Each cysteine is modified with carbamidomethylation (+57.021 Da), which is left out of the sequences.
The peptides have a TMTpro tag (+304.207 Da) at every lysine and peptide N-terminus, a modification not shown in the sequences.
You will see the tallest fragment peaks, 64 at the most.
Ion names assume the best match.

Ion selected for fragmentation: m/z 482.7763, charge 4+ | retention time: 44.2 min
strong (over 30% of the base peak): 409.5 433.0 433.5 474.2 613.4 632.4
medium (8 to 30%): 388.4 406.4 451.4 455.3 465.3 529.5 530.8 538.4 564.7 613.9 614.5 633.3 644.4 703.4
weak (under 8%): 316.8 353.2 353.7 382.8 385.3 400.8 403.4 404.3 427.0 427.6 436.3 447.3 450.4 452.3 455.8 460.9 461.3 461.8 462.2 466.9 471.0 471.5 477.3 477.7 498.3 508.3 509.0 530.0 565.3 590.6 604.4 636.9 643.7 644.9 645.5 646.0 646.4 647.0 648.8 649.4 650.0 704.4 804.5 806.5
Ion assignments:
- y6^2+, 529.5
- y7^2+ +A, 564.7
- y8^3+ +P, 409.5
- y9^3+ +A, 433.0
- b1 +T, 406.4
- b3 +PE, 632.4
- b4 +A, 703.4
- b3 13C, 633.3
Shortlist:
- TPEAPAHSEKPR - 99%
Explained intensity: 40%; Cleavages seen: 5 of 11; Species: Homo sapiens; Measured neutral mass: 1927.076 Da

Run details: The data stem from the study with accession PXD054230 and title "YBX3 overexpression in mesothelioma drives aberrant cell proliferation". Taxonomy: Homo sapiens. OOPS (AGPC phase partition) interfaces and inputs solubilised in RapiGest, reduced, alkylated, trypsin digested, TMTpro labelled, high-pH reverse-phase fractionated; nano-LC C18 on Orbitrap Eclipse, DDA with TMT MS2/MS3. Conditions of this sample: material: cultured cells; extract: OOPS interface (RNA-bound proteins); mixed conditions: mesothelioma patient-derived cell lines 7T, 8T, 13T and healthy primary control cells. Enzyme: trypsin. Fragmentation by CID. Fragment tolerance: 0.5 m/z.